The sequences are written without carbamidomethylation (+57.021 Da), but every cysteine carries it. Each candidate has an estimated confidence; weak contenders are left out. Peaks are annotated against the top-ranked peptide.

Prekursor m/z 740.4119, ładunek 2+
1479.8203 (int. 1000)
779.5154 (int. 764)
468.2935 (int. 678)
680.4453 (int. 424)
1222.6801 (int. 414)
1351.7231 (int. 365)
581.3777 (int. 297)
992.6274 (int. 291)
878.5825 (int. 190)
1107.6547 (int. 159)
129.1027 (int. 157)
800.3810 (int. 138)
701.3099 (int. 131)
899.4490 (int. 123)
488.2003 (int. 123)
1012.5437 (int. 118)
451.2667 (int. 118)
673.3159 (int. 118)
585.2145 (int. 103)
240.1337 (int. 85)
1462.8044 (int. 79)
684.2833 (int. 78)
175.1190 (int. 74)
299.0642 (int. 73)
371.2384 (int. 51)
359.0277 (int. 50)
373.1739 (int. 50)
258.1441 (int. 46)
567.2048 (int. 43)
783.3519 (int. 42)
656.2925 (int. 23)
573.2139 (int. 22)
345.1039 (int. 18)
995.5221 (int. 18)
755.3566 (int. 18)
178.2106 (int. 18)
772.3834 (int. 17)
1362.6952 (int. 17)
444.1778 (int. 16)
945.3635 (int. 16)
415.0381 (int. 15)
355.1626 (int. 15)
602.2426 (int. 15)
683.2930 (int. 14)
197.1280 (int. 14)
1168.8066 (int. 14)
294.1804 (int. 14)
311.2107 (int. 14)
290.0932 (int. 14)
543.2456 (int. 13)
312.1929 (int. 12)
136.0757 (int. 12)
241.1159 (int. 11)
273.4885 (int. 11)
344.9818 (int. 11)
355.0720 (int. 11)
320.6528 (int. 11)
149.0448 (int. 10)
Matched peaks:
| m/z | ion |
|---|---|
| 175.1190 | y_1+ |
| 197.1280 | internal PV |
| 240.1337 | b_2-H2O+ |
| 241.1159 | b_2-NH3+ |
| 258.1441 | b_2+ |
| 294.1804 | internal PPV |
| 345.1039 | internal DDN |
| 355.1626 | b_3-H2O+ |
| 371.2384 | y_3+ |
| 373.1739 | b_3+ |
| 451.2667 | y_4-NH3+ |
| 468.2935 | y_4+ |
| 488.2003 | b_4+ |
| 581.3777 | y_5+ |
| 585.2145 | b_5-NH3+ |
| 602.2426 | b_5+ |
| 673.3159 | a_6+ |
| 680.4453 | y_6+ |
| 684.2833 | b_6-NH3+ |
| 701.3099 | b_6+ |
| 772.3834 | a_7+ |
| 779.5154 | y_7+ |
| 783.3519 | b_7-NH3+ |
| 800.3810 | b_7+ |
| 878.5825 | y_8+ |
| 899.4490 | b_8+ |
| 992.6274 | y_9+ |
| 1107.6547 | y_10+ |
| 1222.6801 | y_11+ |
| 1351.7231 | y_12+ |
| 1479.8203 | precursor+ |
Best candidate: KEDDNVVVLPPVR
How sure: secure
Formula: C65H110N18O21 | Theoretical neutral mass: 1478.8093 Da | Share of listed intensity explained: 88% | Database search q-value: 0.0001 | Protein: Ribosome biogenesis protein BRX1 homolog (LOC113495473, A0A7E5VP27) | Protein positions: 21-33 | Protein's organism: Trichoplusia ni | Measured neutral mass: 1478.809 Da | Order taken from the database: P11-V12

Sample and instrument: Organisms in this study: Spodoptera frugiperda and Trichoplusia ni. The sample: strain: High Five; material: cells; extract: tryptic peptides, high pH reversed-phase prefractionated; method: MaxQuant Andromeda peak list, HCD FTMS. Digestion: trypsin. The peak lists were processed by MaxQuant, which moves fragments of known charge to their 1+ m/z.